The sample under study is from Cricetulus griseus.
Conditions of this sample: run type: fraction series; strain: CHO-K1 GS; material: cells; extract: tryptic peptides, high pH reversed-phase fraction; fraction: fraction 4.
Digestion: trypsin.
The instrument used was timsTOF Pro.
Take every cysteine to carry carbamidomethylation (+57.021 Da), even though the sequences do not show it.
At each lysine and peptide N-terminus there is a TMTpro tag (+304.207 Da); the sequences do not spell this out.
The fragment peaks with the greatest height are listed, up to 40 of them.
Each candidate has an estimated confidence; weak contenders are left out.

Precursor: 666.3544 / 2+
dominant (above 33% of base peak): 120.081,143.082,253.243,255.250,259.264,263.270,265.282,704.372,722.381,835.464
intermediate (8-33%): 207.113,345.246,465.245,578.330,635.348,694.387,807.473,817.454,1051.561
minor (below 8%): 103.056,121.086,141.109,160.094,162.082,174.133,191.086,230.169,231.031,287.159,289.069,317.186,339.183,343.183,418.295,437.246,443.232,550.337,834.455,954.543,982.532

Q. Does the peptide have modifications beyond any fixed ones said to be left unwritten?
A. Modifications to report: none.

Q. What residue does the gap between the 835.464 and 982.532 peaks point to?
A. Subtraction gives 147.068, which matches the residue mass of phenylalanine (F) (147.068).

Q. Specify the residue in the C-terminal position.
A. Leucine or isoleucine [L/I].

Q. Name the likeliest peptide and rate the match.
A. CLGSLFSML (0.99)

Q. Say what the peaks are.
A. 120.081 F immonium; 121.086 F immonium 13C; 437.246 a1; 465.245 b1; 550.337 a2; 578.330 b2; 635.348 b3; 694.387 a4; 704.372 b4-H2O; 722.381 b4; 807.473 a5; 817.454 b5-H2O; 835.464 b5; 954.543 a6; 982.532 b6; 1051.561 b7-H2O

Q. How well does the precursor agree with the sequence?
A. Expected m/z 666.3548; deviation -0.5 ppm.

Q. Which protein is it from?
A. Cytoplasmic dynein 1 heavy chain 1 (Dync1h1, A0A8C2QIZ6), residues 2458 to 2466 (shared; other genes: 1).